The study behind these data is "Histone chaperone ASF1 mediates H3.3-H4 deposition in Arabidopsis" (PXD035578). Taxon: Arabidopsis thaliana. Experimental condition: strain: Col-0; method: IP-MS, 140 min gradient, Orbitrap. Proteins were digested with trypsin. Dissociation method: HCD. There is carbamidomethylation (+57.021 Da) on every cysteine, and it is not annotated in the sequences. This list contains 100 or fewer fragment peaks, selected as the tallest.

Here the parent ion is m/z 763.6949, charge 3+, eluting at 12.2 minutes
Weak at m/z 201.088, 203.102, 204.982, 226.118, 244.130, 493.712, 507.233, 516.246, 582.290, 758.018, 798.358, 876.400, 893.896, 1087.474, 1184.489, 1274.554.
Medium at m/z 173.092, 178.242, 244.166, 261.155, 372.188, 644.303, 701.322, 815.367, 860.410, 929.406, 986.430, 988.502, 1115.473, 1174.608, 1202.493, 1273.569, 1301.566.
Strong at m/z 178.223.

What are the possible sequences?
REETQGNNGESVKNENLENK
Posterior probability: 99%
Next best: none close

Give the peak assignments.
  244.130 y2-NH3
  261.155 y2
  372.188 y3-H2O
  493.712 b9 2+
  516.246 b4
  644.303 b5
  701.322 b6
  758.018 p-NH3 3+
  815.367 b7
  860.410 y7
  893.896 b16 2+
  929.406 b8
  986.430 b9
  988.502 y8
  1087.474 a10
  1115.473 b10
  1174.608 y10
  1184.489 b11-H2O
  1202.493 b11
  1273.569 a12
  1301.566 b12

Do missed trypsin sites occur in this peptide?
2, C-terminal to R1 and K13.

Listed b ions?
b4, b5, b6, b7, b8, b9, b10, b11, b12 and b16.

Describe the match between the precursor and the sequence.
The calculated m/z comes out at 763.6949, for an error of 0.0 ppm.

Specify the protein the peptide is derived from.
Transmembrane protein, putative (DUF1216) (At3g28770, Q9LH98), residues 586 to 605 (other genes whose proteins hold it: 2).